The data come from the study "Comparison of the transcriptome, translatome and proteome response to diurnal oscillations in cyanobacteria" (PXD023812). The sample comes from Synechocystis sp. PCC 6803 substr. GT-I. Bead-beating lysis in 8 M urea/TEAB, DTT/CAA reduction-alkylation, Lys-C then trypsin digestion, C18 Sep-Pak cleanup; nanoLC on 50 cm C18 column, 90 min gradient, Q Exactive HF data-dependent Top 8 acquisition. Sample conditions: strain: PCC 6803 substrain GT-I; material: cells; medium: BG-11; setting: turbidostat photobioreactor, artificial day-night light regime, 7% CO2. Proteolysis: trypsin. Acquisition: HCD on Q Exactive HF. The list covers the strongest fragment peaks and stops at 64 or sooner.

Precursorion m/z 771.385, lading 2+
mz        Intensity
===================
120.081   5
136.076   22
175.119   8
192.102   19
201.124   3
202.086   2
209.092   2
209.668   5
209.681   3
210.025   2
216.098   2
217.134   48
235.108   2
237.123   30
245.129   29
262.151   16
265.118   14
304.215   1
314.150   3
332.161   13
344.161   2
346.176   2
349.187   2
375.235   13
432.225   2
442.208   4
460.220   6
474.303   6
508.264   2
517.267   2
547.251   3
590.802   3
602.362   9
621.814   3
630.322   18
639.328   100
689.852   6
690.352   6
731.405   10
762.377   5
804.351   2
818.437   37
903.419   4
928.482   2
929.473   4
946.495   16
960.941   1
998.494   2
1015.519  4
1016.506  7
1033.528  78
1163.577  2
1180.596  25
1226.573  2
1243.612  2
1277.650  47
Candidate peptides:
#1 YTPFSQSEQVISR (99%)
Modified residues: none | Matched intensity: 91% | Bond coverage: 12 of 12 | Source protein: Sll0314 protein (sll0314, Q55648) | Protein positions: 188-200 | Organism: Synechocystis sp. | Neutral mass: 1540.755 Da | Order not fixed by the main ion series: none
Peak identities: y1+ 175.119, y2+ 262.151, y3+ 375.235, y4+ 474.303, y5+ 602.362, y6+ 731.405, y7+ 818.437, y8+ 946.495, y9+ 1033.528, y9++ 517.267, y10+ 1180.596, y10++ 590.802, y11+ 1277.650, y11++ 639.328, y12++ 689.852, b2+ 265.118, y8-H2O+ 928.482, y8-NH3+ 929.473, y9-H2O+ 1015.519, y9-NH3+ 1016.506, y9-H2O++ 508.264, y10-NH3+ 1163.577, y11-H2O++ 630.322, b3-H2O+ 344.161, a2+ 237.123, precursor-H2O++ 762.377, internal IS 201.124, internal SQ 216.098, internal PF-CO 217.134, internal FS 235.108, internal PF 245.129, internal PFS-H2O 314.150, internal PFS 332.161, internal TPF 346.176, internal PFSQ 460.220, internal PFSQS 547.251, immonium F 120.081, immonium Y 136.076, y12++ M+1 690.352